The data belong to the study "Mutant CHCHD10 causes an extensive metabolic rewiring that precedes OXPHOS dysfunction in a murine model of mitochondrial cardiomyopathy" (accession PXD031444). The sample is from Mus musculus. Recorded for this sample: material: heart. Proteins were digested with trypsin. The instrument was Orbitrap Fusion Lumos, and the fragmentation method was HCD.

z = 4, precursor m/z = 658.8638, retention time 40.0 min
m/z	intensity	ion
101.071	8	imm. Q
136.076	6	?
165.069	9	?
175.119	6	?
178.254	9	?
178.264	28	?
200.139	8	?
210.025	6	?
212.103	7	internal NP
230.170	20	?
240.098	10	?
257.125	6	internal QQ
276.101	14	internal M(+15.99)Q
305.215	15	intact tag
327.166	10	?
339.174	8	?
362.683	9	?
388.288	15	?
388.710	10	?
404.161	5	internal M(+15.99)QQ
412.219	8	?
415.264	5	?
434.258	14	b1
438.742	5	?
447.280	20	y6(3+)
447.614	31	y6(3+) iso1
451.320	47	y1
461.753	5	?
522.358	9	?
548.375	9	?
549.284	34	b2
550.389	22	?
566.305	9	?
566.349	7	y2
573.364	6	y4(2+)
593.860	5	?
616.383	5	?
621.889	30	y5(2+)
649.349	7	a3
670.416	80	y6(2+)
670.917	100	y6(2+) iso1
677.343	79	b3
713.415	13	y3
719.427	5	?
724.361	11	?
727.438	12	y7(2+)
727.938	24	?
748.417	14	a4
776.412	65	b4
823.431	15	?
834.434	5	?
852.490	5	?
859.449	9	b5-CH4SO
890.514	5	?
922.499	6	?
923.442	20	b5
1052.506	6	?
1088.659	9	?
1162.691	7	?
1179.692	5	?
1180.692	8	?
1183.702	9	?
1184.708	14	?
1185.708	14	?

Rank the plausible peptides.
(+304.21)-EDQVM(+15.99)QQNPPK(+304.21)FDK(+304.21) (0.99)

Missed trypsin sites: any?
1 altogether: after K11.

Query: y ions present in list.
y1, y2, y3, y4, y5, y6 and y7.

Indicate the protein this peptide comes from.
Myosin-6 (Myh6, Q02566), residues 73 to 86; it is shared, with other genes numbering 1.

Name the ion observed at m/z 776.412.
m/z 776.412, ion b4, the first 4 residues (EDQV), charge 1+.